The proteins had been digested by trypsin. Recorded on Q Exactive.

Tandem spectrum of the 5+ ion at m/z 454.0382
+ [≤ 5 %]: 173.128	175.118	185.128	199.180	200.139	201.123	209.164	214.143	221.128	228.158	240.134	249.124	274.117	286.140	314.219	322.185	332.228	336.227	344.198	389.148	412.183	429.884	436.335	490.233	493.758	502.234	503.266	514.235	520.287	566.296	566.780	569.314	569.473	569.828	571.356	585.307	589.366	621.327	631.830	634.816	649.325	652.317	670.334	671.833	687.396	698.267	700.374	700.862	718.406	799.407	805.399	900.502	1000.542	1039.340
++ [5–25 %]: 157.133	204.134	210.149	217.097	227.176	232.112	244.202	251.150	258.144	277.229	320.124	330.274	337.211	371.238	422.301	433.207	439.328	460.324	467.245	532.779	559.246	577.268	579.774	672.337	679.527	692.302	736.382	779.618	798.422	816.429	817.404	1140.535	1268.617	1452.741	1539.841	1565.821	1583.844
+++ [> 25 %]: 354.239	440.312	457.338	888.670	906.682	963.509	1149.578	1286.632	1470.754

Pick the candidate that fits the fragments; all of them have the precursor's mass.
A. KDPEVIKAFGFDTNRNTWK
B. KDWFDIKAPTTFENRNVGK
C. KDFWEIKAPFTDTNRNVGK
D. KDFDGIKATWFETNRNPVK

B. Matches among the b and y ions: 1 for A, 11 for B, 5 for C and 0 for D.

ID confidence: 0.99
Interpreted peaks: 1286.63 = b11-NH3, 963.51 = y8, 816.43 = y7, 798.42 = y7-H2O, 692.30 = b5, 467.25 = b7^2+, 204.13 = y2, 532.78 = y9^2+, 577.27 = b4, 344.20 = y6^2+, 687.40 = y6, 493.76 = b8-H2O^2+, 805.40 = b6, 799.41 = y7-NH3, 514.24 = internal-ENRN, 631.83 = y11^2+